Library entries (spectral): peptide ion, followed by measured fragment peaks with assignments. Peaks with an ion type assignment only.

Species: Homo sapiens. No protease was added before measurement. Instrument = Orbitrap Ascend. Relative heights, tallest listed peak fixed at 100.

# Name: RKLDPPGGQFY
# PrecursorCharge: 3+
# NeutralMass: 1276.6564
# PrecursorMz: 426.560
m/z  Abundance (%)  label
949.524  100  b(9)+
120.081  95  imm. F
513.315  92  b(4)+
136.076  58  imm. Y
182.081  42  y(1)+
1096.591  30  b(10)+
821.463  30  b(8)+
610.367  21  b(5)+
437.215  16  int PPGGQ
932.495  16  b(9)-NH3+
329.150  15  y(2)+
764.440  13  b(7)+
707.421  9  b(6)+
1079.572  9  b(10)-NH3+
1068.597  7  a(10)+
495.304  7  b(4)-H2O+
340.161  7  int PGGQ
921.531  5  a(9)+
398.287  3  b(3)+
309.156  3  int PPGG
252.135  3  int PPG
496.291  3  b(4)-NH3+
584.284  3  int PPGGQF
212.104  3  int PGG
765.360  2  y(7)+
END
ID confidence: 99%

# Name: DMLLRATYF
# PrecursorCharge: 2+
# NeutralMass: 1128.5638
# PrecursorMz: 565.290
m/z  Abundance (%)  label
883.504  100  y(7)+
120.081  92  imm. F
136.076  72  imm. Y
770.422  55  y(6)+
219.080  53  a(2)+
964.496  45  b(8)+
166.087  30  y(1)+
936.504  29  a(8)+
801.427  27  b(7)+
360.159  17  b(3)+
247.075  14  b(2)+
657.339  14  y(5)+
783.418  12  b(7)-H2O+
END
ID confidence: 99%